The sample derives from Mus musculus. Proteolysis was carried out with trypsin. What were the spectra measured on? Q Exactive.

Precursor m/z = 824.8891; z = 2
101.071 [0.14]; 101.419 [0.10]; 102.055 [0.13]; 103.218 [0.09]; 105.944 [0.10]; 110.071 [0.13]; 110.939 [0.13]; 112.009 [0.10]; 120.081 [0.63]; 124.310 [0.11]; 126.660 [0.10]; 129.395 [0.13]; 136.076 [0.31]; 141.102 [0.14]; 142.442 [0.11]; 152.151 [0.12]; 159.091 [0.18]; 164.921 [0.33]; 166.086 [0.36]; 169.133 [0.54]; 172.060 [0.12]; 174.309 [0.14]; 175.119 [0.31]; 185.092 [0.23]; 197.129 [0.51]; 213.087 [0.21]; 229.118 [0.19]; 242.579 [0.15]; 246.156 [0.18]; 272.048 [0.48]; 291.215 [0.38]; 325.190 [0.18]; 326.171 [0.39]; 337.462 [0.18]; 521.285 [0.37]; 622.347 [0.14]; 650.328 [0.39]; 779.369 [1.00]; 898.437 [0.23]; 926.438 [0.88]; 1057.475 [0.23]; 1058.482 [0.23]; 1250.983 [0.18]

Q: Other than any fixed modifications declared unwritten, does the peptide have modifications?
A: Yes. To report: an iTRAQ 4-plex tag on the N-terminus.

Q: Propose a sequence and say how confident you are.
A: [iTRAQ4plex]-TFQEEFMPVETF (confidence 0.99)

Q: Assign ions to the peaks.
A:
mz,ion
166.086,y1 +F
246.156,b1 +[iTRAQ4plex]-T
521.285,b3 +FQ
650.328,b4 +E
779.369,b5 +E
926.438,b6 +F
1057.475,b7 +M
898.437,a6
326.171,int. PVE
101.071,Imm-Q
102.055,Imm-E
120.081,Imm-F
1058.482,b7 isotope

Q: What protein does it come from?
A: E3 ubiquitin-protein ligase UBR4 (Ubr4, A2AN08), residues 5141 to 5152.